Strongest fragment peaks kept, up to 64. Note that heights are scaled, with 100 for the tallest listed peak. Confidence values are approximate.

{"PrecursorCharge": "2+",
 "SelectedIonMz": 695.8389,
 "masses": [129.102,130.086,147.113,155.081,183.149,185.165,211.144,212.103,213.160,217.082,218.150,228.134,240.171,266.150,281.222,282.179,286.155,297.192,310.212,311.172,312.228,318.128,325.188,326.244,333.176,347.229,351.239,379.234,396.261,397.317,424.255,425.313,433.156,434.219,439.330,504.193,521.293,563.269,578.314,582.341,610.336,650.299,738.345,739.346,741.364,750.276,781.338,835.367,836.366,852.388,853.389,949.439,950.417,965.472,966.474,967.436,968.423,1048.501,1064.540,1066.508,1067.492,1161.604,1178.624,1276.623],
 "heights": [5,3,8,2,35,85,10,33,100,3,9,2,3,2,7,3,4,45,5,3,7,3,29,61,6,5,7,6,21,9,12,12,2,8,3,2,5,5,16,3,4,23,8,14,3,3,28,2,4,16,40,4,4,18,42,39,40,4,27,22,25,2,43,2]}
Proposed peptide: GGPIVWMSETDAK
Confidence: very high
Modified residues: none | Molecular formula: C61H95N15O20S | Calculated mass: 1389.6599 Da
Peak assignments:
y1-18	129.102
y1-17	130.086
y1	147.113
b3	212.103
y2	218.150
a4	297.192
int(PIV)	310.212
int(SET)	318.128
b4	325.188
y3	333.176
a5	396.261
b5	424.255
int(SETD)	433.156
y4	434.219
y5	563.269
a6	582.341
b6	610.336
y6	650.299
y7	781.338
y11	1276.623

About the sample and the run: The sample originates from Enterobacter cloacae. Cells treated overnight with probe plus NV716 were bead-lysed, clicked to desthiobiotin-PEG3-azide and enriched on streptavidin. Proteins ran briefly into a NuPAGE gel and were trypsin digested. LC-MS/MS ran on a Q Exactive Plus with HCD, label-free quantification. Conditions of this sample: strain: ATCC 23355; material: cell lysate; extract: streptavidin enrichment of click-labelled proteins. Proteolytic enzyme: trypsin. Instrument for these spectra: Q Exactive Plus. Where isotope peaks gave a fragment's charge, it was converted to its singly charged m/z.